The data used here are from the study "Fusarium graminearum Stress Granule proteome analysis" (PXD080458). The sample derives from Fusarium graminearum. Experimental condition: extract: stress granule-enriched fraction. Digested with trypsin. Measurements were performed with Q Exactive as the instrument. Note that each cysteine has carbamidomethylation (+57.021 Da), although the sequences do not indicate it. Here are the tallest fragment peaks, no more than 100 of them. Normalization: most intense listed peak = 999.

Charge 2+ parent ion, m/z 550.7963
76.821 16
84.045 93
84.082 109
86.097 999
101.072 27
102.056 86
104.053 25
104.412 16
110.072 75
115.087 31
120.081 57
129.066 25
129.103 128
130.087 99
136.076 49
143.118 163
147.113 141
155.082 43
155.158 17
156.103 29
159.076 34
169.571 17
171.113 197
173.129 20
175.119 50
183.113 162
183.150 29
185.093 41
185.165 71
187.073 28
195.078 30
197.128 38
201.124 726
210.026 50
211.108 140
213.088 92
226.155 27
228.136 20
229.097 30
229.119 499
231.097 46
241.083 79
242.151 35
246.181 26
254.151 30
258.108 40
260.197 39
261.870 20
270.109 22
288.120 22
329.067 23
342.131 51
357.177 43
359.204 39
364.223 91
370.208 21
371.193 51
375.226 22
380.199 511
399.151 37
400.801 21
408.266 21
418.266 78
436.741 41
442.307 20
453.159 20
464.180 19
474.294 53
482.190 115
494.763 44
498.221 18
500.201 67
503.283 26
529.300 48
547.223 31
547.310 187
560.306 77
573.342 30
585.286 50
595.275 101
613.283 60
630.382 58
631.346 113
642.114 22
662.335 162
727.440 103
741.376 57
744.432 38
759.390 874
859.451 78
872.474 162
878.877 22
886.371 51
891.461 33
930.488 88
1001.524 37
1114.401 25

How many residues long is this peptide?
Residue count: 10.

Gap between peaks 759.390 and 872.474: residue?
Observed difference: 113.084. Matching residue: leucine or isoleucine (L/I). Residue mass: 113.084.

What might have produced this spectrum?
EVLPDEGTLK - almost certain

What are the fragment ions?
84.045	imm E-H2O
84.082	imm K-NH3
86.097	imm L/I
102.056	a1+
129.103	y1-H2O+
130.087	y1-NH3+
147.113	y1+
159.076	int. GT
185.093	int. PD-CO
187.073	int. EG
201.124	a2+
211.108	b2-H2O+
213.088	int. PD
229.119	b2+
260.197	y2+
270.109	int. EGT-H2O
288.120	int. EGT
342.131	int. PDE
371.193	y7-H2O++
380.199	y7++
399.151	int. PDEG
418.266	y4+
436.741	y8++
500.201	int. PDEGT
529.300	y5-H2O+
547.310	y5+
613.283	int. PDEGTL
662.335	y6+
741.376	y7-H2O+
759.390	y7+
872.474	y8+

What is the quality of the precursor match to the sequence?
The deviation from the calculated m/z of 550.7953 is +1.8 ppm.

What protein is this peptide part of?
7alpha-cephem-methoxylase P8 chain (MDCFG202_LOCUS570510, A0A9N8WY69, Gibberella zeae), residues 207 to 216 (not unique: other genes encoding it, 1).